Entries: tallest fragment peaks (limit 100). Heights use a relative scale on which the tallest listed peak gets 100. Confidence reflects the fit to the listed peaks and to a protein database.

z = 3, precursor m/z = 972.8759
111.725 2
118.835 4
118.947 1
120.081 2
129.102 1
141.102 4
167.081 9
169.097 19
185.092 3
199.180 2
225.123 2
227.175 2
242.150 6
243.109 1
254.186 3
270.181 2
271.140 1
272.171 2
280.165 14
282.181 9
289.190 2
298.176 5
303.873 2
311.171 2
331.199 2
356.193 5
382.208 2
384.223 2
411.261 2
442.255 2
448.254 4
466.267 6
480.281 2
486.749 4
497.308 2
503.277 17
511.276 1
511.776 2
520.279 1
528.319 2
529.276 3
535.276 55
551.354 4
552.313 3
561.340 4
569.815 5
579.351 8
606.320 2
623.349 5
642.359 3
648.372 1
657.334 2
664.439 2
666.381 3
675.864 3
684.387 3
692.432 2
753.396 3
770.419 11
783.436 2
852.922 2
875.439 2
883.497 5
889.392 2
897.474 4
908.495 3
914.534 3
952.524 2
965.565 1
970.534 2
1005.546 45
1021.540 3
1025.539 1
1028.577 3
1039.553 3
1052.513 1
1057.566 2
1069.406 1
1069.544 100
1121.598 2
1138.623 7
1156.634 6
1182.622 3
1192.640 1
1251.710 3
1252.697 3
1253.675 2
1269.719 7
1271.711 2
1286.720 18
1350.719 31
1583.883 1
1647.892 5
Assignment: IQNPVAFLSSVLPSLPAIPPTNAM[+15.9949]GLPR (confidence 99%)
Molecular formula: C133H218N34O37S; Monoisotopic mass: 2915.5943 Da; Mass error: +4.0 ppm; Intensity explained: 83%; Organism: Homo sapiens; Neutral mass: 2915.606 Da; Order not shown by the fragments: I1-Q2, P4-V5, P13-L15, T21-L26, P27-R28
What each peak is: imm(F) at 120.081, internal-PA-CO at 141.102, internal-PS-H2O at 167.081, internal-PA at 169.097, internal-PS at 185.092, b2-NH3 at 225.123, b2 at 242.150, internal-QN at 243.109, y2 at 272.171, internal-LPS-H2O at 280.165, internal-LPA at 282.181, internal-LPS at 298.176, internal-NPV at 311.171, b3 at 356.193, internal-NPVA at 382.208, internal-LPSL at 411.261, internal-PSLPA at 466.267, y9++ at 486.749, y10-CH4SO++ at 503.277, internal-PVAFL at 528.319, y10++ at 535.276, b5 at 552.313, internal-PSLPAI at 579.351, b6-NH3 at 606.320, b6 at 623.349, y13++ at 675.864, b7-NH3 at 753.396, b7 at 770.419, y8 at 875.439, b8 at 883.497, y9-CH4SO at 908.495, b9-H2O at 952.524, b9 at 970.534, y10-CH4SO at 1005.546, b10-H2O at 1039.553, y10-NH3 at 1052.513, b10 at 1057.566, y10 at 1069.544, b11-H2O at 1138.623, b11 at 1156.634, y11 at 1182.622, b12-H2O at 1251.710, b12-NH3 at 1252.697, y12 at 1253.675, b12 at 1269.719, y13-CH4SO at 1286.720, y13 at 1350.719, y16-CH4SO at 1583.883, y16 at 1647.892

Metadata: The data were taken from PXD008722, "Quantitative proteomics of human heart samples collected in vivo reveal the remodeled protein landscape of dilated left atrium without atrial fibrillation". Species of origin: Homo sapiens. Experimental condition: material: right atrium biopsy; clinical group: mitral valve regurgitation; fraction: 8. The enzyme used for digestion was trypsin. Acquisition details: instrument Q Exactive, fragmentation HCD.